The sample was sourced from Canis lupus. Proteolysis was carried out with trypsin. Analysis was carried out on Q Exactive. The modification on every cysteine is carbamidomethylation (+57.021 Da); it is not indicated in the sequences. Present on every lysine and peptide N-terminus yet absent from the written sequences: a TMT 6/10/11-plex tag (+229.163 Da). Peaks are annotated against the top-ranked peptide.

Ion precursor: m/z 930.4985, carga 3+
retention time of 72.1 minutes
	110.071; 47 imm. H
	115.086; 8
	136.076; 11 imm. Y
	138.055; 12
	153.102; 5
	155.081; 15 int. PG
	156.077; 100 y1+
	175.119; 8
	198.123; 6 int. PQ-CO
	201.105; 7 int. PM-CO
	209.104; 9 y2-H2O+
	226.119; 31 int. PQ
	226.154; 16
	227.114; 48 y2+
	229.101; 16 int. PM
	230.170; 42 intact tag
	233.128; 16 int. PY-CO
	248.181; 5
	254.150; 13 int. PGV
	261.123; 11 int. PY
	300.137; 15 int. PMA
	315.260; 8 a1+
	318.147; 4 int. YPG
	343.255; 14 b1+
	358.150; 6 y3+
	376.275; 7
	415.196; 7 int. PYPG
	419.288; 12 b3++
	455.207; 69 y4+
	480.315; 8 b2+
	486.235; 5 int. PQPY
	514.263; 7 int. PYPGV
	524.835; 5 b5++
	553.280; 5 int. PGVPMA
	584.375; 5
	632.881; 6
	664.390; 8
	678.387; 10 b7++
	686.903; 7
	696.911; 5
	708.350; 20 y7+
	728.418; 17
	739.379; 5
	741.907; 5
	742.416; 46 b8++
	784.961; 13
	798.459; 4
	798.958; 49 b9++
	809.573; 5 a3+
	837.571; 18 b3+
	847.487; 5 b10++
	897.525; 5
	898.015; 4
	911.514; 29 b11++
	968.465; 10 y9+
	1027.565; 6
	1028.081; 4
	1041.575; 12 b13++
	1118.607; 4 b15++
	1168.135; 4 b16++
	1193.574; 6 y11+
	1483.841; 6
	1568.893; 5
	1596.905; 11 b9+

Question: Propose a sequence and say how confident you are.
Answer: IHKPNFCQLPQPYPGVPMAH
Match confidence: firm, 99%

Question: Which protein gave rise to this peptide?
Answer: Pregnancy zone protein-like (LOC611458, A0A8P0NTM6), residues 681 to 700; it is shared, with other genes numbering 2.

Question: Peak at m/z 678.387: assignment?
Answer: At m/z 678.387 the ion is b7++, which denotes the first 7 residues (IHKPNFC), charge 2+.